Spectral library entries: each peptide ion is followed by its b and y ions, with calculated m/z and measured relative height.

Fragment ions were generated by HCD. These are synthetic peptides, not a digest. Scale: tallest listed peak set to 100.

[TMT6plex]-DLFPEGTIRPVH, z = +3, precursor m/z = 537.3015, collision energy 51
156.077/38.0 y1
255.145/4.0 y2
345.197/100.0 b1
352.198/7.0 y3
458.281/50.0 b2
508.299/2.0 y4
605.350/23.0 b3
621.383/1.0 y5
722.431/1.0 y6
779.452/4.0 y7
908.495/2.0 y8
1005.548/1.0 y9

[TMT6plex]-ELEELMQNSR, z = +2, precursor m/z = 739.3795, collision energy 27
175.119/60.0 y1
262.151/11.0 y2
359.213/100.0 b1
376.194/9.0 y3
472.297/33.0 b2
504.252/7.0 y4
601.339/37.0 b3
635.293/11.0 y5
748.377/33.0 y6
843.466/38.0 b5
877.420/21.0 y7
974.507/31.0 b6
1006.462/16.0 y8
1102.565/15.0 b7
1119.546/28.0 y9
1303.640/8.0 b9

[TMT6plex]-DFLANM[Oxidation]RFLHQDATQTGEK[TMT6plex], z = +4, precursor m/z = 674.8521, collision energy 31
281.674/2.0 y3^2
332.197/6.0 y4^2
345.197/4.0 b1
376.276/32.0 y1
396.227/4.0 y5^2
446.750/2.0 y6^2
482.269/1.0 y7^2
492.266/1.0 b2
497.597/4.0 b10^3
505.318/23.0 y2
540.284/14.0 b11^3
547.287/2.0 b7^2
562.340/94.0 y3
578.626/75.0 b12^3
602.305/45.0 b13^3
603.812/1.0 y9^2
605.350/4.0 b3
620.821/4.0 b8^2
635.987/28.0 b14^3
636.326/21.0 y14^3
663.387/100.0 y4
672.341/3.0 y10^2
677.363/17.0 b9^2
678.674/31.0 b15^3
698.020/5.0 y16^3
712.356/11.0 b16^3
731.363/5.0 b17^3
745.892/38.0 b10^2
790.430/3.0 b5
791.446/28.0 y5
802.418/1.0 y12^2
809.922/8.0 b11^2
867.435/18.0 b12^2
892.494/17.0 y6
902.954/18.0 b13^2
953.478/17.0 b14^2
953.986/16.0 y14^2
963.531/8.0 y7
1017.507/7.0 b15^2
1078.558/6.0 y8

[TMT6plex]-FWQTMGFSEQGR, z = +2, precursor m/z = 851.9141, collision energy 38
175.119/32.9 y1
232.140/12.2 y2
360.199/41.5 y3
377.239/100.0 b1
489.242/6.1 y4
563.318/35.4 b2
576.274/14.6 y5
691.377/41.5 b3
723.342/6.1 y6
780.363/24.4 y7
792.424/25.6 b4
911.404/28.1 y8
923.465/18.3 b5
980.486/24.4 b6
1012.452/35.4 y9
1127.555/11.0 b7
1140.510/24.4 y10
1214.587/3.7 b8
1326.590/45.1 y11
1343.629/7.3 b9

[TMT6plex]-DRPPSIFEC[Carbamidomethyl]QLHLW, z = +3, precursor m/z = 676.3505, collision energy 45
205.097/16.0 y1
251.153/23.0 b2^2
318.181/5.0 y2
345.197/10.0 b1
391.722/6.0 b5^2
448.264/18.0 b6^2
455.240/3.0 y3
501.298/10.0 b2
521.798/38.0 b7^2
586.319/100.0 b8^2
666.334/46.0 b9^2
666.824/31.0 y10^2
730.364/44.0 b10^2
782.436/2.0 b5
786.906/3.0 b11^2
895.520/4.0 b6
1042.588/3.0 b7
1171.631/9.0 b8
1331.661/3.0 b9
1332.641/2.0 y10
1459.720/3.0 b10

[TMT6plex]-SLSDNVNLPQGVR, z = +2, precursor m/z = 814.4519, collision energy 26
175.119/29.0 y1
274.187/1.0 y2
317.202/27.0 b1
331.209/6.0 y3
430.286/26.0 b2
517.318/11.0 b3
556.320/45.0 y5
632.345/100.0 b4
669.404/12.0 y6
746.388/13.0 b5
783.447/21.0 y7
845.457/21.0 b6
882.516/9.0 y8
959.500/31.0 b7
996.559/81.0 y9
1072.584/63.0 b8
1111.585/8.0 y10
1198.617/27.0 y11
1311.702/18.0 y12
1354.716/2.0 b11

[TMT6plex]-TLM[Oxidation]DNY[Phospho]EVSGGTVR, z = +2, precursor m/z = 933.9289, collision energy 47
175.119/100.0 y1
274.187/21.0 y2
331.218/94.0 b1
375.235/8.0 y3
432.257/15.0 y4
444.302/37.0 b2
489.278/27.0 y5
576.310/23.0 y6
591.337/3.0 b3
675.378/21.0 y7
706.364/5.0 b4
804.421/7.0 y8
820.407/3.0 b5
1161.494/8.0 y10
1276.521/3.0 y11

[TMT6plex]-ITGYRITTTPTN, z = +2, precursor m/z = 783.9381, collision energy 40
133.061/25.0 y1
234.108/71.0 y2
331.161/99.0 y3
343.254/100.0 b1
432.209/10.0 y4
444.302/34.0 b2
467.290/3.0 b6^2
501.323/44.0 b3
517.813/6.0 b7^2
568.337/10.0 b8^2
618.861/15.0 b9^2
664.387/40.0 b4
667.388/3.0 b10^2
717.911/14.0 b11^2
747.388/2.0 y7
820.488/7.0 b5
903.489/2.0 y8
1066.553/4.0 y9
1123.574/5.0 y10
1224.622/13.0 y11
1236.715/5.0 b9

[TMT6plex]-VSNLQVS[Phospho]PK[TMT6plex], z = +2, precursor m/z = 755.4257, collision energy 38
329.239/35.0 b1
376.276/16.0 y1
416.271/13.0 b2
473.328/100.0 y2
530.314/27.0 b3
643.398/21.0 b4
771.456/29.0 b5
870.525/9.0 b6